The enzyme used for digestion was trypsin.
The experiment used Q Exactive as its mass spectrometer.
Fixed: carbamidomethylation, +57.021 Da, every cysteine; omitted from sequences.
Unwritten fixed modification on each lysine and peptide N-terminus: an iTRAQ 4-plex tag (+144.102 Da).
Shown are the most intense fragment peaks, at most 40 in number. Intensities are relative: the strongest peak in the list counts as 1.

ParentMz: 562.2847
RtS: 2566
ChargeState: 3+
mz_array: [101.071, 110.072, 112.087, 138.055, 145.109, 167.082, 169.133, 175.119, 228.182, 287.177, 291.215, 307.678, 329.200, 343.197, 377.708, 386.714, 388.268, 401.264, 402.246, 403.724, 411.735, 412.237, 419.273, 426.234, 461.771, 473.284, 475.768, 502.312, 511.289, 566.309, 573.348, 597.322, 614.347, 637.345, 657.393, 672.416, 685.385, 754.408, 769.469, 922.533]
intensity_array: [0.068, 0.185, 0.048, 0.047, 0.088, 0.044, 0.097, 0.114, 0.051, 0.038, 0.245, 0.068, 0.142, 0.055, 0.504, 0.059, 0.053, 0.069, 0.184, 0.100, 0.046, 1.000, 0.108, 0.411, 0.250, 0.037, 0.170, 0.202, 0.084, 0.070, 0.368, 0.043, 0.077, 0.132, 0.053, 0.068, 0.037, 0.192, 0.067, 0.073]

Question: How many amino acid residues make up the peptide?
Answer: It has 13 residues.

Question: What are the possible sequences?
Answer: ARGQGAS[Phospho]PVAM[Oxidation]QK
Probability correct: 99%
Close rivals: none

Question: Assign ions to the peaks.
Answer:
- immonium Q, 101.07
- immonium R-NH3, 112.09
- cleaved tag, 145.11
- y1, 291.22
- b5^2, 307.68
- b6^2, 343.20
- b7-H3PO4^2, 377.71
- y2-H2O, 401.26
- y2-NH3, 402.25
- y2, 419.27
- b8-H3PO4^2, 426.23
- b9-H3PO4^2, 475.77
- y3-CH4SO, 502.31
- b10-H3PO4^2, 511.29
- y3, 566.31
- y4-CH4SO, 573.35
- b5-NH3, 597.32
- b5, 614.35
- y4, 637.35
- a6, 657.39
- y5-CH4SO, 672.42
- b6, 685.39
- b7-H3PO4, 754.41
- y6-CH4SO, 769.47

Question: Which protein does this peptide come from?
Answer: Vinculin (Vcl, Q64727), residues 340 to 352.

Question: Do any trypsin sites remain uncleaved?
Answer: The enzyme failed to cut after R2, giving a count of 1.

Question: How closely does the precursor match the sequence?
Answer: The theoretical value, m/z 562.2863, yields a relative error of -2.9 ppm.

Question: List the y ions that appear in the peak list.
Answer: y1, y2, y3 and y4.